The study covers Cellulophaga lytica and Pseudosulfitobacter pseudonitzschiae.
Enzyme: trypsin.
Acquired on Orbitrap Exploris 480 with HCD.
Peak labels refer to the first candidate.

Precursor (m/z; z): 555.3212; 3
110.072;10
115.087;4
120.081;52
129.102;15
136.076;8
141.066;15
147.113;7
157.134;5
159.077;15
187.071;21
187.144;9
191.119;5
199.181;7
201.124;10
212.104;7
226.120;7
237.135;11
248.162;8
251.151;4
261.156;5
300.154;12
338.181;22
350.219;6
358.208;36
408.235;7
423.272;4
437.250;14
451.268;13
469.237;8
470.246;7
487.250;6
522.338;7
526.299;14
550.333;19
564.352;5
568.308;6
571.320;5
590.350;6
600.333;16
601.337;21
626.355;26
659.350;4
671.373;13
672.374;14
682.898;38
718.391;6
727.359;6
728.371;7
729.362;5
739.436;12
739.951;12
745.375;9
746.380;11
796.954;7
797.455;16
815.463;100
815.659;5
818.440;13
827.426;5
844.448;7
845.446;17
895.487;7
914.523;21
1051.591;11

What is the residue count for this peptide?
Number of residues: 15.

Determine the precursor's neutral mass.
The m/z less the proton mass (1.00728), all multiplied by 3, is 1662.942 Da.

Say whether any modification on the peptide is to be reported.
No, there is none to report.

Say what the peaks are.
- imm(H), 110.072
- y1-H2O, 129.102
- y1, 147.113
- a2, 159.077
- b2, 187.071
- y2, 248.162
- b3, 300.154
- internal-SLH, 338.181
- internal-LHV, 350.219
- y7++, 408.235
- internal-SLHV, 437.250
- internal-LSLH, 451.268
- y9++, 526.299
- internal-PQTQL, 568.308
- y5, 590.350
- y11++, 626.355
- y12++, 682.898
- y13++, 739.436
- y14++, 796.954
- y7-H2O, 797.455
- y7, 815.463
- y8, 914.523
- y9, 1051.591

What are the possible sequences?
ADILSLHVPQTQLTK (prob. 0.99)
Looks chimeric with: KVDLSDSVFAIEPNK [z=3] - y2 261.156, y3 358.208, y4 487.250, y5 600.333, y6 671.373, b7 745.375, y7 818.440